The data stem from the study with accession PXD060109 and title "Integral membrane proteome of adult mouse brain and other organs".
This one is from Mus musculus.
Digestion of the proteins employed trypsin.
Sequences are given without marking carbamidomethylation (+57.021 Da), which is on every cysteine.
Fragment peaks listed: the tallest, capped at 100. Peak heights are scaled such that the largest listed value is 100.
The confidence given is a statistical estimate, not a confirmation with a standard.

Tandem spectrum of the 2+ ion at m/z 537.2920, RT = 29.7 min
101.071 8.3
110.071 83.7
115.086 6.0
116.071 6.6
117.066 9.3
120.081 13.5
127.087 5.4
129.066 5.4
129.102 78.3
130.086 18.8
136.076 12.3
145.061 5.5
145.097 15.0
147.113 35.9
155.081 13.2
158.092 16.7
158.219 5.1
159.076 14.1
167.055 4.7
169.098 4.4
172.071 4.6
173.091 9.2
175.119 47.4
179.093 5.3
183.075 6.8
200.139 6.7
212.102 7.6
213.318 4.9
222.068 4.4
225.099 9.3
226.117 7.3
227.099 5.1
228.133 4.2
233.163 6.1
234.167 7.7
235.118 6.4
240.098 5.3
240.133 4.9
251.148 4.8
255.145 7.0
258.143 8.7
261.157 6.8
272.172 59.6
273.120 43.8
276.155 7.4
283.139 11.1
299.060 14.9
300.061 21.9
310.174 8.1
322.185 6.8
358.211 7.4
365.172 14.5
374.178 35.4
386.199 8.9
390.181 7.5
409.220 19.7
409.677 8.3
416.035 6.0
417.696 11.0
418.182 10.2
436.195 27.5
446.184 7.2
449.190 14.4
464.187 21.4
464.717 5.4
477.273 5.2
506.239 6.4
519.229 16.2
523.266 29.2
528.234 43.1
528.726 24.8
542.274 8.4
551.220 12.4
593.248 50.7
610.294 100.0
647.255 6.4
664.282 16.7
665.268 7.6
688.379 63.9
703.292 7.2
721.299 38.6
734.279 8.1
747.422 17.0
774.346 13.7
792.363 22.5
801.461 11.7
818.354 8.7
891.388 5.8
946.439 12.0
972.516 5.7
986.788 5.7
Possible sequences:
1. TGNLPANMKK - probable
Elemental formula: C45H80N14O14S
Monoisotopic mass: 1072.5699 Da
Mass error: -0.4 ppm
Bonds covered: 5 of 9
Order not fixed by the main ion series: P5-K9
Peaks accounted for:
147.11	y1
688.38	y6
801.46	y7
972.52	y9
159.08	b2
273.12	b3
386.20	b4
129.10	y1-H2O
130.09	y1-NH3